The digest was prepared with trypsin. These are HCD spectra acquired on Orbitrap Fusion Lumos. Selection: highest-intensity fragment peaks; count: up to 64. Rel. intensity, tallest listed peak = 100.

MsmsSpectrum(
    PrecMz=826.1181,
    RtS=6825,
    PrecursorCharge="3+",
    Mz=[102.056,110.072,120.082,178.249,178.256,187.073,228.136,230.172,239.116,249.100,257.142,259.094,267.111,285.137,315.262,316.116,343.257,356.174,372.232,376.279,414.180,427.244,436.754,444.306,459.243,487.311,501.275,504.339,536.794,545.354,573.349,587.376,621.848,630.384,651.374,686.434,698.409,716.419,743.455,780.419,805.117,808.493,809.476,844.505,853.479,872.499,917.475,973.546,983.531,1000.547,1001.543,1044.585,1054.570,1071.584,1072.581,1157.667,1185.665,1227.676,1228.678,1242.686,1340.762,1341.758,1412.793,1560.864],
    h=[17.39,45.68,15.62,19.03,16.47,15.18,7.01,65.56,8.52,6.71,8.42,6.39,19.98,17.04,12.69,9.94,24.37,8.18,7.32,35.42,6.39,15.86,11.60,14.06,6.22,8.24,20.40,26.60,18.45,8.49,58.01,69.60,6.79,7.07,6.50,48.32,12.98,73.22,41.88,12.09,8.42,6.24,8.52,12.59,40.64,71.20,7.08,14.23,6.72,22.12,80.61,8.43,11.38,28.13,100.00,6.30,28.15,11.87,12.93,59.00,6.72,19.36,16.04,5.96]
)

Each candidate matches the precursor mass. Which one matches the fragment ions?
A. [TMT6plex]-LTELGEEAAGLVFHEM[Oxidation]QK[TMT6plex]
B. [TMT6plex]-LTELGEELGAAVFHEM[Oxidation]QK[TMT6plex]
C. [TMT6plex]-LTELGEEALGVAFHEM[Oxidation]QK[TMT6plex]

C - [TMT6plex]-LTELGEEALGVAFHEM[Oxidation]QK[TMT6plex]. b and y ions that find a matching peak: 15 for A, 15 for B and 18 for C.

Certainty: very strong
What each peak is: 102.056 immonium E, 110.072 immonium H, 120.082 immonium F, 187.073 int(GE), 228.136 int(GVA), 230.172 tag ion, 239.116 int(HE-CO), 249.100 int(HE-H2O), 257.142 int(FH-CO), 259.094 int(EE), 267.111 int(HE), 285.137 int(FH), 315.262 a1, 316.116 int(GEE), 343.257 b1, 356.174 int(AFH), 376.279 y1, 414.180 int(FHE), 427.244 y5-CH4SO^2, 444.306 b2, 459.243 y5^2, 487.311 y2-NH3, 504.339 y2, 545.354 a3, 573.349 b3, 587.376 y3-CH4SO, 651.374 y3, 686.434 b4, 716.419 y4-CH4SO, 743.455 b5, 780.419 y4, 844.505 a6, 853.479 y5-CH4SO, 872.499 b6, 917.475 y5, 973.546 a7, 983.531 b7-H2O, 1000.547 y6-CH4SO, 1001.543 b7, 1044.585 a8, 1054.570 b8-H2O, 1071.584 y7-CH4SO, 1072.581 b8, 1157.667 a9, 1185.665 b9, 1227.676 y9-CH4SO, 1228.678 y9-CH4SO+i, 1242.686 b10, 1340.762 y10-CH4SO, 1341.758 b11, 1412.793 b12